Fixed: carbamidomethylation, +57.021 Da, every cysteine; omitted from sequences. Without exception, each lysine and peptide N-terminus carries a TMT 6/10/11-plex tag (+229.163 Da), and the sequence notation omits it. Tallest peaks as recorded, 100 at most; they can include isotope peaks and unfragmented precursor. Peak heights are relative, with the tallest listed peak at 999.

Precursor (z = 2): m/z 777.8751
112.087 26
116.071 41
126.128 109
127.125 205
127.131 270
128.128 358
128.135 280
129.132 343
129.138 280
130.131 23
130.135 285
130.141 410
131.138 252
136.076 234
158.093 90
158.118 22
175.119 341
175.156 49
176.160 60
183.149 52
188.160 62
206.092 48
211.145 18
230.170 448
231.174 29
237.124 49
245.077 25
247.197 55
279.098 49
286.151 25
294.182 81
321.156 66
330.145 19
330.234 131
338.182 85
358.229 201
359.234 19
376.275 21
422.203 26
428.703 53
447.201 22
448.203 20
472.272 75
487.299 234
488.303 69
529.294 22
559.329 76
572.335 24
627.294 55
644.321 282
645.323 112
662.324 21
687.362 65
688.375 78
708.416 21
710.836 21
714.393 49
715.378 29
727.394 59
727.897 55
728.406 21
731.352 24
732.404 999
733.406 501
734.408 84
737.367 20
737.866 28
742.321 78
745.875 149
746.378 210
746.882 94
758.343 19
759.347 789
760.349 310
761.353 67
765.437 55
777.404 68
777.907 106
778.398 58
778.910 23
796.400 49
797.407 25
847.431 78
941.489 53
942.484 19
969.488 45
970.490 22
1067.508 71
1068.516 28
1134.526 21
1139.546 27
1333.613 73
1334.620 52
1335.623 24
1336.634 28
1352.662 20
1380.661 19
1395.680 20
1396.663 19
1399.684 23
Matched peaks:
y1 +R	175.119
y2 +Y	338.182
y6	796.400
b1 +Q	358.229
b2 +N	472.272
b3 +G	529.294
b4 +D	644.321
b5 +D	759.347
b7 +PL	969.488
y1-NH3	158.093
y2-NH3	321.156
y3-NH3	422.203
y6-CH4SO	732.404
y7-CH4SO	847.431
b4-NH3	627.294
b5-NH3	742.321
a1	330.234
a5	731.352
a7	941.489
prec-CH4SO++	745.875
imm R-NH3	112.087
imm Y	136.076
tag ion	230.170
reporter ion	126.128
reporter ion	127.125
reporter ion	127.131
reporter ion	128.128
reporter ion	128.135
reporter ion	129.132
reporter ion	129.138
reporter ion	130.131
reporter ion	130.135
reporter ion	130.141
reporter ion	131.138
tag ion iso1	231.174
b1 iso1	359.234
b4 iso1	645.323
y6-CH4SO iso1	733.406
y6-CH4SO iso2	734.408
prec-CH4SO++ iso1	746.378
prec-CH4SO++ iso2	746.882
b5 iso1	760.349
b5 iso2	761.353
y6 iso1	797.407
a7 iso1	942.484
b7 iso1	970.490
Call: QNGDDPLM[Oxidation]TYR - near certain
Mods: oxidation on M8
Chemical formula: C62[13C]4H104N17[15N]O23S
Bond coverage: 8 of 10
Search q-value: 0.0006
Order not fixed by the main ion series: P6-L7, M8-T9

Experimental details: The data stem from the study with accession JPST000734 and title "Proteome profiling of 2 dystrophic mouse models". The sample was sourced from Mus musculus. Sample conditions: strain: C57BL/6 background; material: tibialis anterior muscle; health: mixed: healthy and Duchenne muscular dystrophy models; time: 16 weeks of age; multiplexed genotypes: wild type, mdx, mdx52 (3 mice each); fraction: IEF fraction 22. The proteins were cleaved with trypsin. The fragmentation method was HCD, and the measurements were made on Q Exactive.